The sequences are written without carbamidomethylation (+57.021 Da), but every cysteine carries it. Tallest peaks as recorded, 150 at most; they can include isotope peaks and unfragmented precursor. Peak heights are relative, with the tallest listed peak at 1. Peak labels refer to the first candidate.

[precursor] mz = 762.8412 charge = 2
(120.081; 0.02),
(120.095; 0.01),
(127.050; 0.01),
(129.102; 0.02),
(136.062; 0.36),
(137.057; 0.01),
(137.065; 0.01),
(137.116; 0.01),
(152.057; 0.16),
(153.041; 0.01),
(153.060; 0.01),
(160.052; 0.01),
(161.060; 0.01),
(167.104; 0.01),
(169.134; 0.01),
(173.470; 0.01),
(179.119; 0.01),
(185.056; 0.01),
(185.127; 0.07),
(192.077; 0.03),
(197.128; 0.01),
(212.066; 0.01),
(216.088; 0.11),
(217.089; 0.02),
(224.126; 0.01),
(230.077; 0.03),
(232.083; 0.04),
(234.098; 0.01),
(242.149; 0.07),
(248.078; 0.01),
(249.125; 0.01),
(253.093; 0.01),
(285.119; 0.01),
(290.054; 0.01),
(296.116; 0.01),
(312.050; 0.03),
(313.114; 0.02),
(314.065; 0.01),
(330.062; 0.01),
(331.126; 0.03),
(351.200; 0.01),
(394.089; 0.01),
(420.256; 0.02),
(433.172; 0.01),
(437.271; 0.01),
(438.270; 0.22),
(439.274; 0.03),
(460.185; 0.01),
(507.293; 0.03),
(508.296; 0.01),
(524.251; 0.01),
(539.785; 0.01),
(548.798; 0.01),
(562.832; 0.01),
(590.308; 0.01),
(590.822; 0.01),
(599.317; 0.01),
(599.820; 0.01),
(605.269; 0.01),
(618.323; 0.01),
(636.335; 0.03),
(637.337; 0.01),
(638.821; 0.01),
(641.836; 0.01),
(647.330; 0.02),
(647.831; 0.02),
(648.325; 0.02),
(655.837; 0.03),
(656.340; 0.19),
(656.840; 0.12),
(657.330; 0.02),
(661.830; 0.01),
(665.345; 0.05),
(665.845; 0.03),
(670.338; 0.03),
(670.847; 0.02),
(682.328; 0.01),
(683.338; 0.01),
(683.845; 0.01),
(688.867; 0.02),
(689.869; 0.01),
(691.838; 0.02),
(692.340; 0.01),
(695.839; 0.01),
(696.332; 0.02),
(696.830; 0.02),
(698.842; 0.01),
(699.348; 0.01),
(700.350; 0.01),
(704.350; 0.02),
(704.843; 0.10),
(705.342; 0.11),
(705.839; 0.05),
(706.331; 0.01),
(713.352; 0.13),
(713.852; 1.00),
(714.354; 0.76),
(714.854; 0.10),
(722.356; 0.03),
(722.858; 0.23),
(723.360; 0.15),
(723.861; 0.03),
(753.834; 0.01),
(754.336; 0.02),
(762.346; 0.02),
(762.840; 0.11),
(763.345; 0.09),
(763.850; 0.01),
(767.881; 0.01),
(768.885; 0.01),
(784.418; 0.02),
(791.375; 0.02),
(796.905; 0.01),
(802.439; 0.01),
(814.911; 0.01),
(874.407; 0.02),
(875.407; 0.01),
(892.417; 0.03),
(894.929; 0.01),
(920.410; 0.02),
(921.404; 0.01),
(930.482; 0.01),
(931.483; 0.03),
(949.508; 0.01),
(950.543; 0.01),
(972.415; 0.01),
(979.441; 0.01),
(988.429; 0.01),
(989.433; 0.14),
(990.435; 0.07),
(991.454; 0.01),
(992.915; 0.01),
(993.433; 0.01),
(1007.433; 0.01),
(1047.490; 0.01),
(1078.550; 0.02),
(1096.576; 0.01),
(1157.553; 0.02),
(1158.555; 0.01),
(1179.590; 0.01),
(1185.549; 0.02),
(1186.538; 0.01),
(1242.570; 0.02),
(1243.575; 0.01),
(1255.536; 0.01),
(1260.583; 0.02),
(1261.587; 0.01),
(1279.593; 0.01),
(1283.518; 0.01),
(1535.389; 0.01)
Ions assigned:
y1 +R(+10) 185.127
y2 +G 242.149
y4 +PV 438.270
y5 +S(ph) 605.269
y8 +FR(+10)E 1047.490
y8^2+ 524.251
b2 +DN 230.077
b3 +T 331.126
b6 +FFR(+10) 791.375
b7 +E 920.410
y4-18 420.256
y5-98 507.293
y6-98 636.335
y7-98 802.439
y8-98 949.508
y9-98 1096.576
y9-98^2+ 548.798
y10-98^2+ 599.317
y11-98^2+ 656.340
b2-18 212.066
b3-18 313.114
b4-18 460.185
b8-98 989.433
b10-98 1185.549
b11-98 1242.570
a7 892.417
p-98^2+ 713.852
p-18^2+ 753.834
p^2+ 762.840
int(PV-28) 169.134
int(PV) 197.128
int(TF) 249.125
imm(F) 120.081
y4 13C 439.274
y5-98 13C 508.296
y10-98^2+ 13C 599.820
y6-98 13C 637.337
y11-98^2+ 13C 656.840
y11-98^2+ 13C2 657.330
p-98^2+ 13C 714.354
p-98^2+ 13C2 714.854
p-18^2+ 13C 754.336
p^2+ 13C 763.345
p^2+ 13C2 763.850
b7 13C 921.404
b8-98 13C 990.435
b8-98 13C2 991.454
b10-98 13C 1186.538
b11-98 13C 1243.575
Peptide: DNTFFR(+10)ES(ph)PVGR(+10)
Assignment confidence: very high, 99%
Modified residues: a heavy SILAC label on R6, phosphorylation on S8 and a heavy SILAC label on R12
Monoisotopic mass: 1523.6673 Da
Mass error: +0.4 ppm
Explained intensity: 57%
Species: Homo sapiens
Precursor neutral mass: 1523.668 Da
Residues whose order the peaks leave open: D1-N2, F5-R6, P9-V10

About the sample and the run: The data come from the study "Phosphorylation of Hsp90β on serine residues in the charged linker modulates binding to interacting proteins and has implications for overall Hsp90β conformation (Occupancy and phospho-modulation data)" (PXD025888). The sample was taken from Homo sapiens. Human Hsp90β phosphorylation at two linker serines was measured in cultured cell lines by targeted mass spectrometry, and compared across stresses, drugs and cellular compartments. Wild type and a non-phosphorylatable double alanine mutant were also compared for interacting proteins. The instrument in this experiment was Orbitrap Fusion.